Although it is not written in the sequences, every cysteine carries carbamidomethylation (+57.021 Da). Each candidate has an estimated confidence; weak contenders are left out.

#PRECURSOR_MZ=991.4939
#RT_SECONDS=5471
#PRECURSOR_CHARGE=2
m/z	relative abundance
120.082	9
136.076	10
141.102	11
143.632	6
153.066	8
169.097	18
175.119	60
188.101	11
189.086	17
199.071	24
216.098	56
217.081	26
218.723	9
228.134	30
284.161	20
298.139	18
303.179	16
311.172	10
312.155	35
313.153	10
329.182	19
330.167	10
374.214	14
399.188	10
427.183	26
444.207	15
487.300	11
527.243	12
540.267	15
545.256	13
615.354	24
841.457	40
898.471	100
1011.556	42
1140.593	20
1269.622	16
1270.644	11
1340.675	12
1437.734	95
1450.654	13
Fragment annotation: 175.119 y1+; 303.179 y2+; 374.214 y3+; 487.300 y4+; 615.354 y5+; 841.457 y7+; 898.471 y8+; 1011.556 y9+; 1140.593 y10+; 1269.622 y11+; 1340.675 y12+; 1437.734 y13+; 217.081 b2+; 330.167 b3+; 444.207 b4+; 545.256 b5+; 199.071 b2-H2O+; 312.155 b3-H2O+; 427.183 b4-NH3+; 527.243 b5-H2O+; 189.086 a2+; 141.102 internal PA-CO; 169.097 internal PA; 188.101 internal NT-CO; 216.098 internal NT; 228.134 internal IN; 298.139 internal PAE; 311.172 internal TIN-H2O; 313.153 internal NTP; 329.182 internal TIN; 399.188 internal TPAE; 540.267 internal PAEEL
Top candidate: DTINTPAEELGPEQLAQR
Estimated confidence: 99%
Precursor mass error: -1.0 ppm; Bond coverage: 15 of 17; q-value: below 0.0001; Species: Proteus mirabilis; Measured neutral mass: 1980.973 Da; Order taken from the database: D1-T2, P12-E13

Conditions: The study covers Candida albicans and Proteus mirabilis HI4320. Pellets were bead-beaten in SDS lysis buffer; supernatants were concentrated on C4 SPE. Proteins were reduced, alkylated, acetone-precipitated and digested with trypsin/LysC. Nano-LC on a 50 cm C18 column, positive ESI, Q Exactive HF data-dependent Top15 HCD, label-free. Sample conditions: strain: HI4320; medium: KBM cell culture medium; treatment: none (unconditioned medium); time: 5 h. The digest was prepared with trypsin. The mass spectrometer used for acquisition was Q Exactive HF.